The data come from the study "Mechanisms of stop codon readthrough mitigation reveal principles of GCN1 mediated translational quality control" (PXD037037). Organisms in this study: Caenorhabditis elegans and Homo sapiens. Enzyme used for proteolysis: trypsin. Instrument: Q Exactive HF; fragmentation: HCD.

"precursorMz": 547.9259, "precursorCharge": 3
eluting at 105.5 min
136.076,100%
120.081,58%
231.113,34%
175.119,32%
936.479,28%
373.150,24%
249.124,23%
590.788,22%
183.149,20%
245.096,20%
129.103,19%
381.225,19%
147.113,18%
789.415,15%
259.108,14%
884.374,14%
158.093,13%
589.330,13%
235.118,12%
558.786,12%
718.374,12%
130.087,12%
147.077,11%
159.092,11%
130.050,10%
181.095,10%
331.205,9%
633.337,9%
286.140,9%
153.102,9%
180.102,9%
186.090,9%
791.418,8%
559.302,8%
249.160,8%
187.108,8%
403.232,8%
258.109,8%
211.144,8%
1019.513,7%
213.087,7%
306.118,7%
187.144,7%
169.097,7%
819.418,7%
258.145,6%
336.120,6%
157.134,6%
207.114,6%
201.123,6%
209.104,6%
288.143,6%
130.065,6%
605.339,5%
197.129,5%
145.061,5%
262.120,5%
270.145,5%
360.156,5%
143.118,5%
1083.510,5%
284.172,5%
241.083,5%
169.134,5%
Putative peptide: EFNAPM[Oxidation]FAEK[Carboxymethyl]IDR
Estimated confidence: moderate, 70%
Other contenders: none in contention
Neutral mass: 1640.756 Da
Peak labels: 120.081 [imm. F], 158.093 [y1-NH3], 175.119 [y1], 249.124 [a2], 259.108 [b2-H2O], 373.150 [b3-H2O], 403.232 [y3], 558.786 [y9-CH4SO++], 589.330 [y4], 590.788 [y9++], 718.374 [y5], 789.415 [y6], 936.479 [y7], 1019.513 [y8-CH4SO], 1083.510 [y8]